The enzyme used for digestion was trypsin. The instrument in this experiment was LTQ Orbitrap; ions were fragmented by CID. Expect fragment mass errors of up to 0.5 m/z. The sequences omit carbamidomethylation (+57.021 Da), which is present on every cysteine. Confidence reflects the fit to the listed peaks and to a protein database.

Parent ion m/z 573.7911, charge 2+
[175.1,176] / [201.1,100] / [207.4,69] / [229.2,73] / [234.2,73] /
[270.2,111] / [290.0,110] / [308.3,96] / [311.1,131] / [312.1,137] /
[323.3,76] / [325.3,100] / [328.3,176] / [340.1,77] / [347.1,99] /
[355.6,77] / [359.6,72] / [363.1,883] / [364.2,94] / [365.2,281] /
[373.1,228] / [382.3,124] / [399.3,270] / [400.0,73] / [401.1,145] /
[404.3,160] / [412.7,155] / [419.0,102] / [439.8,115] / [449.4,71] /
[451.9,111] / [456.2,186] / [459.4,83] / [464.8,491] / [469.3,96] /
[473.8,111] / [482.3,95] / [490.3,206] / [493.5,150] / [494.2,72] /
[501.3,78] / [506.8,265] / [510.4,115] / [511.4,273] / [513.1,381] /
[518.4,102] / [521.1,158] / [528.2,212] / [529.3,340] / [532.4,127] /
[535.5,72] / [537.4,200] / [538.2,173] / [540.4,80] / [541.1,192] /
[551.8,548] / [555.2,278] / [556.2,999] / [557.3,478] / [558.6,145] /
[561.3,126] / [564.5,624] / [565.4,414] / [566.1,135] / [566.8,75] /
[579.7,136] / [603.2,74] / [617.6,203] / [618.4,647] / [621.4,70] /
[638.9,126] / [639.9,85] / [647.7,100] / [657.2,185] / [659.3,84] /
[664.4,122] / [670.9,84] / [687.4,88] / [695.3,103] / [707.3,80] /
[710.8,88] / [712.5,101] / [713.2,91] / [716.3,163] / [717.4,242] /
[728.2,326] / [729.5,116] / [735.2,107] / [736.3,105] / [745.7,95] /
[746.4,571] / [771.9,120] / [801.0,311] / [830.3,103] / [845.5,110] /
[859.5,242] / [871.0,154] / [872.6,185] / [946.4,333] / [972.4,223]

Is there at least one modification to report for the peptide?
Modifications to report: none.

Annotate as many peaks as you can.
y1 = 175.1, y4 = 490.3, y5 = 618.4, y6 = 746.4, y7 = 859.5, y8 = 946.4, b2 = 201.1, b5 = 529.3, b3-18 = 270.2, a5 = 501.3, p-18^2 = 564.5

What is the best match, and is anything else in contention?
1) LSSIQQAEDR | high

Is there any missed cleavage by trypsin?
The peptide contains none.

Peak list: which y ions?
y1, y4, y5, y6, y7 and y8.

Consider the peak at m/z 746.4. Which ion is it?
You are looking at y6 at m/z 746.4, which corresponds to the last 6 residues (QQAEDR), charge 1+.

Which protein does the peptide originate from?
Carbamoyl-phosphate synthase large subunit (C8U37_11389, A0A2T5IIM5), residues 120 to 129; number of other genes with the same peptide: 1.